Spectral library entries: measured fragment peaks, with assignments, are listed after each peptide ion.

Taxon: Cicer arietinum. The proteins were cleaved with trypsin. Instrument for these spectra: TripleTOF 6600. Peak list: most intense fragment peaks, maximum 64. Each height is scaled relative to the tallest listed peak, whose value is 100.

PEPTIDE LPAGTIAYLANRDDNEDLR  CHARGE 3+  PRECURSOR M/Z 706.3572
* 2117.061 -> 16 p
* 2003.975 -> 30 y18
* 2003.967 -> 23
* 1985.979 -> 5 y18-H2O
* 1906.926 -> 92 y17
* 1888.918 -> 7 y17-H2O
* 1835.885 -> 64 y16
* 1829.872 -> 5 b17
* 1817.882 -> 4 y16-H2O
* 1778.863 -> 15 y15
* 1716.767 -> 7
* 1677.822 -> 22 y14
* 1564.730 -> 33 y13
* 1548.695 -> 10
* 1504.724 -> 4
* 1493.693 -> 18 y12
* 1492.679 -> 4
* 1390.627 -> 11
* 1278.566 -> 5
* 1277.536 -> 15
* 1261.620 -> 13
* 1206.505 -> 11
* 1200.528 -> 7 y10-NH3
* 1190.593 -> 4
* 1043.433 -> 7
* 993.486 -> 3 y18-H2O 2+
* 954.956 -> 4
* 930.345 -> 5
* 876.365 -> 7 y7
* 761.337 -> 5 y6
* 700.352 -> 3 p-H2O 3+
* 690.384 -> 3
* 674.364 -> 3
* 657.331 -> 3
* 646.315 -> 16 y5
* 629.288 -> 3 y5-NH3
* 624.370 -> 4 b7
* 553.333 -> 5 b6
* 511.278 -> 7
* 493.280 -> 3
* 440.250 -> 12 b5
* 422.241 -> 6 b5-H2O
* 403.223 -> 3
* 339.166 -> 4
* 327.168 -> 11 internal-PAGT
* 325.185 -> 3
* 309.156 -> 7
* 299.170 -> 4 internal-LAN
* 289.214 -> 4
* 288.203 -> 100 y2
* 283.140 -> 3
* 282.180 -> 4 b3
* 282.141 -> 4
* 271.177 -> 6 y2-NH3
* 254.150 -> 4
* 230.114 -> 3 internal-AGT
* 226.119 -> 11 internal-PAG
* 211.145 -> 13 b2
* 187.145 -> 3
* 183.152 -> 9 a2
* 175.120 -> 10 y1
* 169.098 -> 19 internal-PA
* 158.093 -> 3 y1-NH3
* 141.102 -> 18 internal-PA-CO
Certainty: confident, 99%

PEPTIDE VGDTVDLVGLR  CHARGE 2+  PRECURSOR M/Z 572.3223
* 1478.273 -> 2
* 1202.618 -> 2
* 1072.584 -> 2
* 1054.564 -> 2
* 1044.569 -> 81 y10
* 1026.557 -> 9 y10-H2O
* 1006.589 -> 2
* 997.586 -> 2
* 987.540 -> 43 y9
* 927.503 -> 2
* 927.456 -> 1
* 927.405 -> 2
* 895.576 -> 12
* 872.521 -> 41 y8
* 799.400 -> 2
* 797.438 -> 5
* 796.493 -> 17
* 771.471 -> 69 y7
* 732.405 -> 5
* 729.378 -> 5
* 700.349 -> 5 b7
* 697.416 -> 12
* 672.403 -> 100 y6
* 601.283 -> 7
* 587.269 -> 7 b6
* 584.338 -> 19
* 557.380 -> 41 y5
* 497.308 -> 31
* 470.194 -> 7
* 444.301 -> 24 y4
* 427.251 -> 7
* 427.218 -> 7
* 426.240 -> 9
* 373.173 -> 12 b4
* 355.161 -> 29 b4-H2O
* 345.226 -> 31 y3
* 330.181 -> 9
* 327.167 -> 11
* 288.200 -> 9 y2
* 274.104 -> 11 internal-GDT
* 221.130 -> 14
* 217.078 -> 9
* 213.125 -> 9
* 201.127 -> 17
* 189.088 -> 7
* 176.106 -> 7
* 175.120 -> 12 y1
* 173.125 -> 13
* 171.150 -> 12
* 157.097 -> 24 b2
* 120.085 -> 7
Certainty: confident, 99%

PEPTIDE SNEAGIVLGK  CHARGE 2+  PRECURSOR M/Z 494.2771
* 1039.264 -> 2
* 911.497 -> 8
* 893.460 -> 6
* 827.424 -> 13
* 817.445 -> 42
* 811.424 -> 4
* 803.384 -> 4
* 796.453 -> 6
* 786.475 -> 76 y8
* 768.472 -> 12 y8-H2O
* 767.400 -> 6 b8-NH3
* 716.392 -> 94
* 657.430 -> 66 y7
* 654.321 -> 6 b7-NH3
* 617.323 -> 49
* 586.391 -> 100 y6
* 572.259 -> 6 b6
* 555.242 -> 6 b6-NH3
* 527.244 -> 10
* 504.241 -> 26
* 485.762 -> 10 p-NH3 2+
* 470.264 -> 10
* 416.286 -> 46 y4
* 402.158 -> 8 b4
* 357.139 -> 44
* 353.213 -> 20
* 341.218 -> 13 internal-AGIV
* 339.127 -> 10
* 331.127 -> 16 b3
* 317.218 -> 57 y3
* 314.097 -> 20 b3-NH3
* 272.160 -> 10
* 270.179 -> 19 internal-GIV
* 254.152 -> 18
* 246.152 -> 8
* 244.160 -> 9
* 242.151 -> 8 internal-AGI
* 227.140 -> 22
* 204.135 -> 44 y2
* 202.083 -> 58 b2
* 201.121 -> 8
* 199.146 -> 12
* 185.057 -> 26 b2-NH3
* 174.089 -> 8 a2
* 157.134 -> 8
* 157.061 -> 12
* 143.119 -> 63
* 130.088 -> 8 y1-NH3
* 129.102 -> 10 y1-H2O
* 115.052 -> 8
Certainty: confident, 99%

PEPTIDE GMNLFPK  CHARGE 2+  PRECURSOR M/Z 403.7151
* 760.367 -> 10
* 619.354 -> 6
* 618.360 -> 100 y5
* 601.332 -> 14 y5-NH3
* 542.292 -> 2
* 542.229 -> 2
* 514.304 -> 4
* 504.319 -> 14 y4
* 394.711 -> 6 p-H2O 2+
* 391.234 -> 33 y3
* 386.251 -> 2
* 386.210 -> 2
* 375.204 -> 14 y6 2+
* 316.170 -> 4
* 309.158 -> 4
* 303.111 -> 20 b3
* 244.168 -> 66 y2
* 228.132 -> 6 internal-NL
* 226.151 -> 4
* 225.149 -> 4
* 189.072 -> 14 b2
* 161.075 -> 39 a2
* 147.115 -> 6 y1
* 130.086 -> 4 y1-NH3
* 129.100 -> 8
* 120.081 -> 10 imm(F)
* 113.071 -> 68
Certainty: confident, 99%

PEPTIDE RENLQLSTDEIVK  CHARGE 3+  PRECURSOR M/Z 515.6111
* 1299.573 -> 2
* 1271.622 -> 2
* 1186.616 -> 3
* 1186.563 -> 3 b10
* 1066.592 -> 2
* 1058.525 -> 2
* 1039.583 -> 2
* 1039.135 -> 2
* 1033.528 -> 2
* 1032.576 -> 2 y9
* 1018.538 -> 2
* 1015.542 -> 5 y9-NH3
* 904.500 -> 51 y8
* 886.477 -> 5 y8-H2O
* 869.495 -> 5
* 817.385 -> 5
* 813.452 -> 5
* 801.508 -> 5
* 799.451 -> 5
* 791.412 -> 59 y7
* 788.378 -> 5
* 774.399 -> 5 y7-NH3
* 755.393 -> 8
* 754.406 -> 84 b6
* 731.403 -> 11
* 726.442 -> 6
* 704.381 -> 19 y6
* 683.365 -> 78
* 641.334 -> 91 b5
* 629.327 -> 8
* 624.315 -> 9 b5-NH3
* 603.334 -> 13 y5
* 546.238 -> 22
* 530.302 -> 23
* 528.235 -> 16
* 513.271 -> 46 b4
* 510.219 -> 14
* 485.284 -> 24 a4
* 454.266 -> 16
* 433.156 -> 11 internal-STDE
* 400.194 -> 74 b3
* 397.203 -> 13
* 387.204 -> 16 y7-H2O 2+
* 377.708 -> 19 b6 2+
* 348.156 -> 27
* 342.192 -> 16
* 277.118 -> 100
* 249.123 -> 32
* 246.181 -> 12 y2
* 243.143 -> 13
* 242.189 -> 13
* 230.113 -> 19
* 213.085 -> 8
* 183.111 -> 11
* 147.112 -> 8 y1
* 129.106 -> 11
* 120.082 -> 49
* 101.072 -> 11 imm(Q)
Certainty: probable, 90%